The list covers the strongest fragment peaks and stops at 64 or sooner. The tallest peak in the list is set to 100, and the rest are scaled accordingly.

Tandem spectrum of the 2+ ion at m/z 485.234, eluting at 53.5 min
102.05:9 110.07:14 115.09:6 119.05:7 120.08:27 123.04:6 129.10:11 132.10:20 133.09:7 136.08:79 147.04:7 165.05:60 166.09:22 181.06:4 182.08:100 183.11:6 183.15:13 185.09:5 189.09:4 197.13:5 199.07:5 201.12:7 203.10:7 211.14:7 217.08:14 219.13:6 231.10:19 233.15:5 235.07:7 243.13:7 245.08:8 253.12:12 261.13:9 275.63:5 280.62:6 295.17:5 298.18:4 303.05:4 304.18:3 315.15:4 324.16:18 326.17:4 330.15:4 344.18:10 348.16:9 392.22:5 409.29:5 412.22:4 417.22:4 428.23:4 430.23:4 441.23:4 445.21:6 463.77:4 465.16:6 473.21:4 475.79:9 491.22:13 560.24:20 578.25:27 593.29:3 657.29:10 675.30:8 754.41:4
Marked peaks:
m/z 182.08: y1 +Y
m/z 295.17: y2 +L
m/z 392.22: y3 +P
m/z 231.10: b2 +TE
m/z 344.18: b3 +I
m/z 491.22: b4 +M(ox)
m/z 578.25: b5 +S
m/z 675.30: b6 +P
m/z 326.17: b3-18
m/z 473.21: b4-18
m/z 560.24: b5-18
m/z 657.29: b6-18
m/z 203.10: a2
m/z 183.15: internal PL-28
m/z 185.09: internal SP
m/z 211.14: internal PL
m/z 235.07: internal M(ox)S
m/z 243.13: internal EI
m/z 261.13: internal IM(ox)
m/z 298.18: internal SPL
m/z 330.15: internal IM(ox)S-18
m/z 348.16: internal IM(ox)S
m/z 445.21: internal IM(ox)SP
m/z 102.05: imm. E
m/z 136.08: imm. Y
Best hit: TEIM(ox)SPLY
Chance of being right: 99%
PTMs: oxidation on M4
Theoretical neutral mass: 968.4525 Da
Share of listed intensity explained: 52%
Backbone bonds with an ion: 6 of 7
Protein match: pre-rRNA 2'-O-ribose RNA methyltransferase FTSJ3 (FTSJ3, Q8IY81)
Residues: 580-587
Protein's organism: Homo sapiens
Measured neutral mass: 968.453 Da
Stretches of unproven order: T1-E2

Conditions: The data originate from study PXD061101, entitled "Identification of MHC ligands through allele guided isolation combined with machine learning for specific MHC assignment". The biological source of the sample is Homo sapiens. W6/32 immunoprecipitation of MHC class I from CHAPS lysates, TFA elution, split onto C18 Sep-Pak with 5/20/35/50% ACN or sequential elution, C18 desalting; nanoLC (EASY-nLC 1200, C18-AQ, 44 min) on Orbitrap Exploris 480 / Q Exactive, DDA. Sample details: strain: LP-1; material: cell line MHC class I immunopeptides; extract: 20% acetonitrile C18 elution. Enzyme field: none; sample not digested. Which fragmentation method? HCD.